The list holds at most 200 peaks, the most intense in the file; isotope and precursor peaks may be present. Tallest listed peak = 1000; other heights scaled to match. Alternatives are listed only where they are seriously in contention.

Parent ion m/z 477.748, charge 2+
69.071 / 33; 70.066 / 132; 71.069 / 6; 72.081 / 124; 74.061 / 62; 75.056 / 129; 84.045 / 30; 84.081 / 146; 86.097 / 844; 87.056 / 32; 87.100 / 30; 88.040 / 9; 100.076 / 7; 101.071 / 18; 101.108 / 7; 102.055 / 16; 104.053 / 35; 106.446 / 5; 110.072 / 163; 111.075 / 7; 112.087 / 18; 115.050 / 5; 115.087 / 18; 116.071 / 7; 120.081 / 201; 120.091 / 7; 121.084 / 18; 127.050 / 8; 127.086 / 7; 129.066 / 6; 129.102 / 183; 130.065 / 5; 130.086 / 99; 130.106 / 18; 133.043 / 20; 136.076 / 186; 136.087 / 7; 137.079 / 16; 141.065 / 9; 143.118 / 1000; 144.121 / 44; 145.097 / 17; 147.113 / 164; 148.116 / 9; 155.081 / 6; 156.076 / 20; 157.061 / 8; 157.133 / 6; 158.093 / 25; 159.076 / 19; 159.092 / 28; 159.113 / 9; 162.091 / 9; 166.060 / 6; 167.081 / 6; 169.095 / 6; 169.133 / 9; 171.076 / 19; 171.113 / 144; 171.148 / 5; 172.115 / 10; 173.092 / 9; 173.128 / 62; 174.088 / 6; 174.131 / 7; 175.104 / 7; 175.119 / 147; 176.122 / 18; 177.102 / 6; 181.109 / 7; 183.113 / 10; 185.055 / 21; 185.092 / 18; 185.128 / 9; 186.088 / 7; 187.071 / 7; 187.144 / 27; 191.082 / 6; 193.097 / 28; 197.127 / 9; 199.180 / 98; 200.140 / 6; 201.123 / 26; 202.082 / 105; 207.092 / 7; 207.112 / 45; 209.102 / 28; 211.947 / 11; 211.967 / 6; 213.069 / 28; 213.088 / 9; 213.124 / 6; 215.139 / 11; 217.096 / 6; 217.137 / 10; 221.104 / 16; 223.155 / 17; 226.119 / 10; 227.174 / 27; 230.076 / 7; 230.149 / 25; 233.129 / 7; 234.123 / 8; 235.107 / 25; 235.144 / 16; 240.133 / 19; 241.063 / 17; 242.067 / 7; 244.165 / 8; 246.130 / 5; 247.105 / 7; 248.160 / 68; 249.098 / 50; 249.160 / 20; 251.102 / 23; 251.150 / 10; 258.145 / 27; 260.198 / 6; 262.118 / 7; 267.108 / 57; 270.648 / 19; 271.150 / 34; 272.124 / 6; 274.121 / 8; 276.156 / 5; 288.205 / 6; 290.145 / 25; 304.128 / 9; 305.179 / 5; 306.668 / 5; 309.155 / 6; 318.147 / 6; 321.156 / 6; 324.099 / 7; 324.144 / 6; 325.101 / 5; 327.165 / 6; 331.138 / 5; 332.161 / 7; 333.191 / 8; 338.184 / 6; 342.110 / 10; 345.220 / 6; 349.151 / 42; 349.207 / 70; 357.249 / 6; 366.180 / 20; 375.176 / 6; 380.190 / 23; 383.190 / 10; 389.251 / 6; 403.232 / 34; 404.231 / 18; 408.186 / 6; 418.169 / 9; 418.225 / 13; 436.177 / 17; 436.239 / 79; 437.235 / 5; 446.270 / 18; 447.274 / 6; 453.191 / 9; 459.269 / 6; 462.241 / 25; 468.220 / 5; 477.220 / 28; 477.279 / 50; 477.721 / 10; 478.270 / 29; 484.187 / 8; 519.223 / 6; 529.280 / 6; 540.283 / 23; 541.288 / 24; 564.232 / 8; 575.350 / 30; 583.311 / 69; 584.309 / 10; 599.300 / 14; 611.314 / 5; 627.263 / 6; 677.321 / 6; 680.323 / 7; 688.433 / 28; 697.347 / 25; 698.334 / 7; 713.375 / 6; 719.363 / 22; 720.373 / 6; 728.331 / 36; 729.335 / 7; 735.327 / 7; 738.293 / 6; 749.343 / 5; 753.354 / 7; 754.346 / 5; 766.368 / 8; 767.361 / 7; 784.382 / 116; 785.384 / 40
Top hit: GISNFSTTK (confidence 99%)
Molecular formula: C41H67N11O15 | Calculated monoisotopic mass: 953.4818 Da | Neutral mass: 953.481 Da | Residues the ladder does not order: G1-I2
Peak identities:
ion	m/z
y1	147.113
y2	248.160
y3	349.207
y4	436.239
y5	583.311
y6	697.347
y7	784.382
b2	171.113
b3	258.145
y1-18	129.102
y1-17	130.086
y4-18	418.225
y6-17	680.323
y7-18	766.368
y7-17	767.361
b3-18	240.133
a2	143.118
a3	230.149
internal-IS-28	173.128
internal-SN-28	174.088
internal-IS-18	183.113
internal-IS	201.123
internal-SN	202.082
internal-FS-28	207.112
internal-FS-18	217.096
internal-NF-28	234.123
internal-FS	235.107
internal-NF	262.118
internal-SNF-18	331.138
internal-SNF	349.151
imm T	74.061
imm K-17	84.081
imm L/I	86.097
imm N	87.056
imm K	101.108
imm F	120.081
imm L/I 13C	87.100
imm F 13C	121.084
y1-18 13C	130.106
a2 13C	144.121
y1 13C	148.116
b2 13C	172.115
internal-IS-28 13C	174.131
y5 13C	584.309
y7 13C	785.384

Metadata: Multi-omics study (metagenomics, metatranscriptomics, metabolomics and metaproteomics) of fecal microbiomes from people with Parkinson's disease, people with idiopathic REM sleep behaviour disorder (a prodrome of Parkinson's disease) and healthy controls. These runs are label-free metaproteomics of stool samples, aimed at functional differences of the gut microbiome between the groups. Conditions of this sample: organism: human gut metagenome; material: feces. Digestion of the proteins employed trypsin. Run on Q Exactive HF.